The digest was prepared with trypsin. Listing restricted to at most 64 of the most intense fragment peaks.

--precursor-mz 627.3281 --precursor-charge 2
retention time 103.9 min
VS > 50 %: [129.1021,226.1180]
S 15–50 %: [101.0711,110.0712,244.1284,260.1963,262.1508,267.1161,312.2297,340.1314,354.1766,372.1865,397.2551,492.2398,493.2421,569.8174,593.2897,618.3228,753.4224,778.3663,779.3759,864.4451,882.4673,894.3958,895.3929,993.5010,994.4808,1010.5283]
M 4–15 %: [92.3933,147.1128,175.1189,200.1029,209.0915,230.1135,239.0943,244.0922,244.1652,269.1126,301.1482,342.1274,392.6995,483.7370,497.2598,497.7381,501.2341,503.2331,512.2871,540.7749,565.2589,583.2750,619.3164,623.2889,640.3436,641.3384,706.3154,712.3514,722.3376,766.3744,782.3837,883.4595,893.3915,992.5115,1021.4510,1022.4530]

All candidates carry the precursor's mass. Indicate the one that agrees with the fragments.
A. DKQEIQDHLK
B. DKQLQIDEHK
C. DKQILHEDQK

Option: A; peptide: DKQEIQDHLK.

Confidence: near certain
Identified fragments: 101.0711: imm Q, 110.0712: imm H, 129.1021: y1-H2O+, 147.1128: y1+, 226.1180: b2-H2O+, 244.0922: int. QD, 244.1284: b2+, 260.1963: y2+, 354.1766: b3-H2O+, 372.1865: b3+, 397.2551: y3+, 497.2598: y8-NH3++, 497.7381: b8++, 501.2341: b4+, 512.2871: y4+, 569.8174: y9++, 618.3228: precursor-H2O++, 640.3436: y5+, 753.4224: y6+, 864.4451: y7-H2O+, 882.4673: y7+, 992.5115: y8-H2O+, 993.5010: y8-NH3+, 1010.5283: y8+